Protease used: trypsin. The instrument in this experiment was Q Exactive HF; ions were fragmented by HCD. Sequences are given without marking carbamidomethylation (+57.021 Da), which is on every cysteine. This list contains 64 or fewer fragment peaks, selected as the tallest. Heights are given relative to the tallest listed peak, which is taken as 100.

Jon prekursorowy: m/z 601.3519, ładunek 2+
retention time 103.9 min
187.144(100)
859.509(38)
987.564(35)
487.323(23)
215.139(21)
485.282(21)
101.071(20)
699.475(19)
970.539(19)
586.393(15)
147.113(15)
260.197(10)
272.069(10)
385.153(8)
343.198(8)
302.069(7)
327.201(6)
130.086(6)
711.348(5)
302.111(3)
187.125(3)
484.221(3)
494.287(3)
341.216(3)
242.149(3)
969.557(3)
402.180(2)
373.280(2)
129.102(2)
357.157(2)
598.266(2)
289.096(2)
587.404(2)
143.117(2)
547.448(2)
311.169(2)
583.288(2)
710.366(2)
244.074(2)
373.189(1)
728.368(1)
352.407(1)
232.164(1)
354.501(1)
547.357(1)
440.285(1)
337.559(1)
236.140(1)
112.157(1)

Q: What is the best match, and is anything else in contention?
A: TLQCLVNLLK - confident

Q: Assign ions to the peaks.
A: 101.071 = immonium Q, 129.102 = y1-H2O, 130.086 = y1-NH3, 147.113 = y1, 187.144 = a2, 215.139 = b2, 242.149 = LQ internal, 260.197 = y2, 289.096 = QC internal, 327.201 = LVN internal, 341.216 = NLL internal, 343.198 = b3, 373.189 = CLV internal, 373.280 = y3, 402.180 = LQC internal, 440.285 = LVNL internal, 487.323 = y4, 494.287 = y8++, 586.393 = y5, 699.475 = y6, 859.509 = y7, 970.539 = y8-NH3, 987.564 = y8

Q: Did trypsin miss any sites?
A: Missed cleavages: none.